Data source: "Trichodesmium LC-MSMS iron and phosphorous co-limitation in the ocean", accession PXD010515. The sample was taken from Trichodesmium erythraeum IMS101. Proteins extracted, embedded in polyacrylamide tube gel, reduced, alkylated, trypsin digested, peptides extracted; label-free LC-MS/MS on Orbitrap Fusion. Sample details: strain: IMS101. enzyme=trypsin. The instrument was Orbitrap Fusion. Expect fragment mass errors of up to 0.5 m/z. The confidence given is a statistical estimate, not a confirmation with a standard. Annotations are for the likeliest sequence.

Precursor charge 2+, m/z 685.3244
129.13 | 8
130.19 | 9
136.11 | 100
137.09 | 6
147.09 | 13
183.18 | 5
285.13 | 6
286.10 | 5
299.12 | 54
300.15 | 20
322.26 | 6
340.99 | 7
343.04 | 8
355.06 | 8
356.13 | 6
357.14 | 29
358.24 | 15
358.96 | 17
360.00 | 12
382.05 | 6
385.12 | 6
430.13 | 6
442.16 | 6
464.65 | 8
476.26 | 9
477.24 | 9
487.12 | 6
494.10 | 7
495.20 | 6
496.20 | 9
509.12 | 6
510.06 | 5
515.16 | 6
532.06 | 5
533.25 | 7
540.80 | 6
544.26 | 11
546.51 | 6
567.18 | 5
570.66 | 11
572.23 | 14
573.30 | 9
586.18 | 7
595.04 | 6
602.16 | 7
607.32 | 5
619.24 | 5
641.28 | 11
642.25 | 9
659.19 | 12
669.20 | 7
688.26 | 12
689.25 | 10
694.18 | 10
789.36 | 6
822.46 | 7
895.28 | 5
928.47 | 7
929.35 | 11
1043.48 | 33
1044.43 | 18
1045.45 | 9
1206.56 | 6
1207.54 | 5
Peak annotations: 147.09 y1 +K, 357.14 y3 +PI, 494.10 y4 +H, 641.28 y5 +F, 928.47 y8 +GTE, 464.65 y8++, 1043.48 y9 +D, 1206.56 y10 +Y, 442.16 b3 +YYD, 129.13 y1-H2O, 476.26 y4-H2O, 477.24 y4-NH3, 299.12 a2, 572.23 a5, 1044.43 y9 13C, 1207.54 y10 13C
What it could be:
1. YYDGTEFHPIK [99%]
Modified residues: none
Precursor mass error: -0.6 ppm
Matched intensity: 33%
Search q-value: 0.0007
Protein: Uncharacterized protein (Tery_4957, Q10V53)
Location: 419-429
Order not fixed by the main ion series: G4-E6, P9-I10